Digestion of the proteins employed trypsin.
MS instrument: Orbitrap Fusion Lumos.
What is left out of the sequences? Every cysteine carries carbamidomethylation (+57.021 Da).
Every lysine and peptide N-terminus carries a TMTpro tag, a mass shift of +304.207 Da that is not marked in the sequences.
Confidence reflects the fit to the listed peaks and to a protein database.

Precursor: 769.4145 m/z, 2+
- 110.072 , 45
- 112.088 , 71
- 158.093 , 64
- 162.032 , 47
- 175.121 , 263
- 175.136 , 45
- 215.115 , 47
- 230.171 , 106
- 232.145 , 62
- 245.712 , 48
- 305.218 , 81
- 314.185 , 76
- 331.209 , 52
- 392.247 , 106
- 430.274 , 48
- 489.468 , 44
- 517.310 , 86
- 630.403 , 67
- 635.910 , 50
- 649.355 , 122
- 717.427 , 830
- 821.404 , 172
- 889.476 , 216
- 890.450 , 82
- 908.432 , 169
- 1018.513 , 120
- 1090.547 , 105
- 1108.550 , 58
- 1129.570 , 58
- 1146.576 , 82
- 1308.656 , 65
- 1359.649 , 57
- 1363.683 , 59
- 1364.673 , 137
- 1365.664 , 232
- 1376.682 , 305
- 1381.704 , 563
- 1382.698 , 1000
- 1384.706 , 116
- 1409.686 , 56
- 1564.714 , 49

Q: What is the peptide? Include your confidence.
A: SQEGDSISVVGR, probability 99%

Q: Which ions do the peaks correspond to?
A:
112.088,imm(R-NH3)
158.093,y1-NH3
175.121,y1
215.115,y2-NH3
232.145,y2
314.185,y3-NH3
331.209,y3
392.247,b1
430.274,y4
517.310,y5
630.403,y6
649.355,b3
717.427,y7
821.404,b5
889.476,y9
908.432,b6
1018.513,y10
1090.547,b8-H2O
1108.550,b8
1129.570,y11-NH3
1146.576,y11
1363.683,b11

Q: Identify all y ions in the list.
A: y1, y2, y3, y4, y5, y6, y7, y9, y10 and y11.

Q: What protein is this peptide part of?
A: Carboxypeptidase D (Cpd, O89001), residues 613 to 624.

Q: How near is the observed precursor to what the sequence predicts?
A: The calculated value is m/z 769.4107, and the resulting error is +4.9 ppm.

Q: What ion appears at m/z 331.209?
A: The signal at m/z 331.209 corresponds to y3, namely the last 3 residues (VGR), charge 1+.